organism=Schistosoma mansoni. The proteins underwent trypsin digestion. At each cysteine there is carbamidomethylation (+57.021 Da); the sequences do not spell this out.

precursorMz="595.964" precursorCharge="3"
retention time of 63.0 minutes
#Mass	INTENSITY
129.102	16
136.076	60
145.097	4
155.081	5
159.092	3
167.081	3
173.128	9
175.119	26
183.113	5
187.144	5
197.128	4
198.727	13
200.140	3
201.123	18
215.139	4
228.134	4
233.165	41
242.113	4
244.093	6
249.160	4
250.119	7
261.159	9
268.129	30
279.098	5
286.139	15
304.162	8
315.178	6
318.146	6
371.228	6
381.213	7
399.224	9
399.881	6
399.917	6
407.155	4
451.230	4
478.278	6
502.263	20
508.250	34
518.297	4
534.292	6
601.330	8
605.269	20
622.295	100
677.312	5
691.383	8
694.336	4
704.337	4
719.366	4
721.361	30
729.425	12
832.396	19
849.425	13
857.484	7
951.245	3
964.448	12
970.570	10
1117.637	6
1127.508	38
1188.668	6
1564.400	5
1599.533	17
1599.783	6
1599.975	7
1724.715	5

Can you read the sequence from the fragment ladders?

Precursor: m/z 595.964; charge: 3+; neutral mass: 1784.870 Da.

y series, read from the C-terminus, starting from water plus a proton (19.018):
y1 175.119: +156.101 = R
y2 304.162: +129.043 = E
y3 451.230: +147.068 = F
y4 508.250: +57.020 = G
y5 622.295: +114.045 = N
y6 721.361: +99.066 = V
y7 849.425: +128.064 = Q
y8 964.448: +115.023 = D
y9 1127.508: +163.060 = Y
Beyond the last y ion, up to the whole peptide (MH+): 658.37 = a gap of unknown composition

These steps get as far as <658.37>YDQVNGFER, leaving the gaps open.

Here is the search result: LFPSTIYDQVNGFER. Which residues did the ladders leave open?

LFPSTI weighs 658.369, for the gap of 658.37.
Peptide mass: 1784.873 Da (calculated).

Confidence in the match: 0.99
Ion assignments: 622.295 y5, 136.076 Imm-Y, 233.165 a2, 1127.508 y9, 508.250 y4, 268.129 int. PST-H2O, 721.361 y6, 175.119 y1, 605.269 y5-NH3, 832.396 y7-NH3, 286.139 int. PST, 849.425 y7, 964.448 y8, 261.159 b2, 399.224 int. PSTI, 304.162 y2, 244.093 int. DQ, 279.098 int. YD, 677.312 int. PSTIYD, 187.144 int. TI-CO, 407.155 int. YDQ, 704.337 y6-NH3, 451.230 y3, 197.128 int. TI-H2O, 215.139 int. TI, 228.134 int. QV, 200.140 int. QV-CO